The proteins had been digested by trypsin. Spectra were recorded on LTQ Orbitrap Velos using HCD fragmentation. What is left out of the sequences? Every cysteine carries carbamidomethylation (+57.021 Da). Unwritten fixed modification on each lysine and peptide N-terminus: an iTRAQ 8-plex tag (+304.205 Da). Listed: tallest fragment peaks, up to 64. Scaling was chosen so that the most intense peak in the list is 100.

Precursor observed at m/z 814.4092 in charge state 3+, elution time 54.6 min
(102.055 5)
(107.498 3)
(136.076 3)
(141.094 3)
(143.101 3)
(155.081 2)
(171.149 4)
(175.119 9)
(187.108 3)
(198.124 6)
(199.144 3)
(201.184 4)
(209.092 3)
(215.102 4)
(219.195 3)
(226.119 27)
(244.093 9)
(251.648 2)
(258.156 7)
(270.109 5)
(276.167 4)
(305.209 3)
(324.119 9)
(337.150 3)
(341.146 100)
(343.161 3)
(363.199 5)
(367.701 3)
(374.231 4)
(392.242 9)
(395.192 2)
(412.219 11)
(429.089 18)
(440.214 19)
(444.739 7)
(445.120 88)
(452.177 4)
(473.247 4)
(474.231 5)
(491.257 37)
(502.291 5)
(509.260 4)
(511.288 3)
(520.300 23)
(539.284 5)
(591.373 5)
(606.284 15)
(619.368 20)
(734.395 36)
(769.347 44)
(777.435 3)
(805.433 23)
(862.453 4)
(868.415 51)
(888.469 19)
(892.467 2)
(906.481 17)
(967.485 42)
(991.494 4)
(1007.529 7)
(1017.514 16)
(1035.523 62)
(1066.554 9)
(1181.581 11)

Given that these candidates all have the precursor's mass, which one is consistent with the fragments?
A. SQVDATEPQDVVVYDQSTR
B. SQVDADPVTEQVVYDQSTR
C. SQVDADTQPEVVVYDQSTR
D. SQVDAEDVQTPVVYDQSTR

Which one? A, SQVDATEPQDVVVYDQSTR. Looking at matched b and y ions, we get 17 for A, 14 for B, 14 for C and 13 for D.

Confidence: confident
Peak assignments:
175.119: y1
276.167: y2
363.199: y3
491.257: y4
606.284: y5
769.347: y6
868.415: y7
967.485: y8
1066.554: y9
1181.581: y10
392.242: b1
520.300: b2
619.368: b3
734.395: b4
805.433: b5
906.481: b6
1035.523: b7
258.156: y2-H2O
473.247: y4-H2O
474.231: y4-NH3
502.291: b2-H2O
888.469: b6-H2O
1017.514: b7-H2O
591.373: a3
777.435: a5
1007.529: a7
171.149: int. VV-CO
187.108: int. VD-CO
198.124: int. PQ-CO
199.144: int. VV
215.102: int. VD
226.119: int. PQ
244.093: int. QD
341.146: int. PQD
343.161: int. QVD
440.214: int. PQDV
539.284: int. PQDVV
102.055: imm. E
136.076: imm. Y
305.209: cleaved tag